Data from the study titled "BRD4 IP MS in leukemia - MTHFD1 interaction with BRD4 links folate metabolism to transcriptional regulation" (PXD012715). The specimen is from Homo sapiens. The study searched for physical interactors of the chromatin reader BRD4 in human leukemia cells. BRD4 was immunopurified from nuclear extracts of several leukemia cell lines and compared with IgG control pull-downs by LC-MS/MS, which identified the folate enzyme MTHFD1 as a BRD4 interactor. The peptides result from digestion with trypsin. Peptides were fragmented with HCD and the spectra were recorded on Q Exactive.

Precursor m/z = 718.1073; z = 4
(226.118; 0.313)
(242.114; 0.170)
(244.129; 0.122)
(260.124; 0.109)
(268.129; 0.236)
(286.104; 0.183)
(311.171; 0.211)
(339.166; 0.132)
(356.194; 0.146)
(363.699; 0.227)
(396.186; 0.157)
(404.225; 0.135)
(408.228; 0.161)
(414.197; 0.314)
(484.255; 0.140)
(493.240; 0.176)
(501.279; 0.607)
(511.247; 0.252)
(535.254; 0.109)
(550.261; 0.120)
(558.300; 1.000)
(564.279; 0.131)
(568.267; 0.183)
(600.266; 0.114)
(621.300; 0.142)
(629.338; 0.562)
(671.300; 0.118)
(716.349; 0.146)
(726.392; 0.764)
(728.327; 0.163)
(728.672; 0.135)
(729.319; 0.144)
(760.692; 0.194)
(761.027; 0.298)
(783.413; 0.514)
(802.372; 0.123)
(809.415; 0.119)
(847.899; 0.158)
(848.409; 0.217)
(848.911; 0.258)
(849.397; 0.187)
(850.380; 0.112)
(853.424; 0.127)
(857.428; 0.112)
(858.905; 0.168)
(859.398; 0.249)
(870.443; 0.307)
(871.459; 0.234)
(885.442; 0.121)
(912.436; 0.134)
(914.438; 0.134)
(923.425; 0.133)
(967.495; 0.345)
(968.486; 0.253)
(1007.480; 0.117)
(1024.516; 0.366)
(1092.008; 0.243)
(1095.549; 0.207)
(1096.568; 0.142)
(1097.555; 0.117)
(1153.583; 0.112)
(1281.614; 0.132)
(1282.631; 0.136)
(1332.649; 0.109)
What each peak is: y4 at 404.225; y5 at 501.279; y6 at 558.300; y7 at 629.338; y8 at 726.392; y8++ at 363.699; y9 at 783.413; y10 at 870.443; y11 at 967.495; y11++ at 484.255; y12 at 1024.516; y10-NH3 at 853.424; b4-H2O at 311.171; b5-H2O at 408.228; int. GPA at 226.118; int. GAP(ox) at 242.114; int. DK at 244.129; int. GPP(ox) at 268.129; int. P(ox)GD at 286.104; int. P(ox)GPA at 339.166; int. P(ox)GPAG at 396.186; int. P(ox)GDK at 414.197; int. PP(ox)GPAG at 493.240; int. P(ox)GDKGE at 600.266
Suggested sequence: GLTGPIGPP(ox)GPAGAP(ox)GDKGESGPSGPAGPTGAR [0.20]; alternatively GLTGPIGP(ox)P(ox)GPAGAPGDKGESGPSGPAGPTGAR [0.05]; alternatively GLTGPIGPP(ox)GP(ox)AGAPGDKGESGPSGPAGPTGAR [0.05]; alternatively other [0.70]
The peaks do not settle the modification site.